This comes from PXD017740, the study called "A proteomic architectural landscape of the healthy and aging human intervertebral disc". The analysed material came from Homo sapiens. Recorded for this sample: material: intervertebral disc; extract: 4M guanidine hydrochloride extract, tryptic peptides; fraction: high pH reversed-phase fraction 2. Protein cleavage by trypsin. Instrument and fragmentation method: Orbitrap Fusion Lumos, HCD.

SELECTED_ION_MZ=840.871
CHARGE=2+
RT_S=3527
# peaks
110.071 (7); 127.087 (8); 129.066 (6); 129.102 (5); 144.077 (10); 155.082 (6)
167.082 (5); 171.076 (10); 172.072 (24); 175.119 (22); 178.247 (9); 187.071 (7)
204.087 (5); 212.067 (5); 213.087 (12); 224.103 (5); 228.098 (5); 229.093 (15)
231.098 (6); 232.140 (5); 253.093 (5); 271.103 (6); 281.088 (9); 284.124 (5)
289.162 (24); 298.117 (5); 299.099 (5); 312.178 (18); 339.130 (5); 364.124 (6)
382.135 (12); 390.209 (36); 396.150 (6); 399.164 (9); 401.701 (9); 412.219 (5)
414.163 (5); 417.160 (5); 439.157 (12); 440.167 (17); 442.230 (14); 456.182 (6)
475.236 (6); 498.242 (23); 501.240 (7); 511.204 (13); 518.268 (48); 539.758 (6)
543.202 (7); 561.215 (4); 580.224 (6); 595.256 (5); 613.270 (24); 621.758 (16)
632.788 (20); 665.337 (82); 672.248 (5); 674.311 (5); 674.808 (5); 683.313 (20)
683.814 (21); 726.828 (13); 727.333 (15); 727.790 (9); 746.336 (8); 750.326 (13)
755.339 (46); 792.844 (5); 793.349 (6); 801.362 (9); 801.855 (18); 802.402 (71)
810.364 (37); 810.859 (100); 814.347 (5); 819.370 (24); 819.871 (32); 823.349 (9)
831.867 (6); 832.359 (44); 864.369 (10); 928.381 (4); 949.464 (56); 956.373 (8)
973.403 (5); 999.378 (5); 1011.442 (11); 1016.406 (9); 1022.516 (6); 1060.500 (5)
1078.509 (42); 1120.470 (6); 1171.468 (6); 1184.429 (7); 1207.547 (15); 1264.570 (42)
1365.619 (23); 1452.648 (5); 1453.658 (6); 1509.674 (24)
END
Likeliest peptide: [Carbamyl]-QGSTGEEFHFQTGGR (likely)
Neutral mass: 1679.727 Da
Marked peaks: 175.119 -> y1, 232.140 -> y2, 289.162 -> y3, 390.209 -> y4, 518.268 -> y5, 665.337 -> y6, 802.402 -> y7, 401.701 -> y7²⁺, 949.464 -> y8, 475.236 -> y8²⁺, 1078.509 -> y9, 539.758 -> y9²⁺, 1207.547 -> y10, 1264.570 -> y11, 632.788 -> y11²⁺, 1365.619 -> y12, 683.313 -> y12²⁺, 1452.648 -> y13, 726.828 -> y13²⁺, 1509.674 -> y14, 755.339 -> y14²⁺, 172.072 -> b1, 229.093 -> b2, 1016.406 -> b9, 501.240 -> y5-NH3, 1060.500 -> y9-H2O, 674.311 -> y12-H2O²⁺, 746.336 -> y14-H2O²⁺, 212.067 -> b2-NH3, 298.117 -> b3-H2O, 299.099 -> b3-NH3, 399.164 -> b4-H2O, 456.182 -> b5-H2O, 999.378 -> b9-NH3, 144.077 -> a1, 831.867 -> prec-H2O²⁺, 832.359 -> prec-NH3²⁺, 187.071 -> int. GE, 417.160 -> int. TGEE, 110.071 -> imm(H), 674.808 -> y12-H2O²⁺ iso1, 683.814 -> y12²⁺ iso1, 727.333 -> y13²⁺ iso1, 1453.658 -> y13 iso1